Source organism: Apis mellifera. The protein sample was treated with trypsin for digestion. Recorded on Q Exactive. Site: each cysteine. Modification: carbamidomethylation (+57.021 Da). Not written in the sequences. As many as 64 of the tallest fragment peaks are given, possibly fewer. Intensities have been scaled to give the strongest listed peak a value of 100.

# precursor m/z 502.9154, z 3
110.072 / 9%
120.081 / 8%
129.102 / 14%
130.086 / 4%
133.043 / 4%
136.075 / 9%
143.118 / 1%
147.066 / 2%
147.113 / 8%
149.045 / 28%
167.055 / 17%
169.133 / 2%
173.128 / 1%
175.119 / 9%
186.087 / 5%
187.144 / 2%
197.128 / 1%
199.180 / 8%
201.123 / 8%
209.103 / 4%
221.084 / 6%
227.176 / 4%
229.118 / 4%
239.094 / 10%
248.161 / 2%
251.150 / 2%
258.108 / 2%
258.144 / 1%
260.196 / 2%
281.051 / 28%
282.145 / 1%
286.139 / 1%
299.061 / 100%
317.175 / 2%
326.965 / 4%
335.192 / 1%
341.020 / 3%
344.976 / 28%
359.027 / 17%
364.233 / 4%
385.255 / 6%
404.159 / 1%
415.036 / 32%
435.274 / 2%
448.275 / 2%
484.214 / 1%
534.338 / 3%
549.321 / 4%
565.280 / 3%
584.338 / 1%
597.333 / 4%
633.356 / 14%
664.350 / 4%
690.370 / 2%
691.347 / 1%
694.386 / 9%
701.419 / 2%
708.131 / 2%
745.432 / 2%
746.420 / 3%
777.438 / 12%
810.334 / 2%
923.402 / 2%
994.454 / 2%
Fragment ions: [(147.113, "y1 +K"), (260.196, "y2 +I"), (187.144, "y3^2+ +L"), (701.419, "y7"), (404.159, "b3 +CKD"), (129.102, "y1-18"), (130.086, "y1-17"), (133.043, "a1")]
Suggested sequence: CKDICEAGEALIK
Match confidence: 0.90
Mods: only the fixed ones
Chemical formula: C62H107N17O22S2
Monoisotopic mass: 1505.7218 Da
Mass error: +1.7 ppm
Share of listed intensity explained: 8%
Bonds covered: 5 of 12
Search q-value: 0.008
Species: Apis mellifera
Measured neutral mass: 1505.724 Da
Residues the ladder does not order: C1-D3, I4-E6, A7-A10
Likely interfering peptide: ILHAVQTIGQLSTK [z=3] - b2 227.176, y2 248.161, y3 335.192, b3 364.233, b4 435.274, y4 448.275, b5 534.338, y6 633.356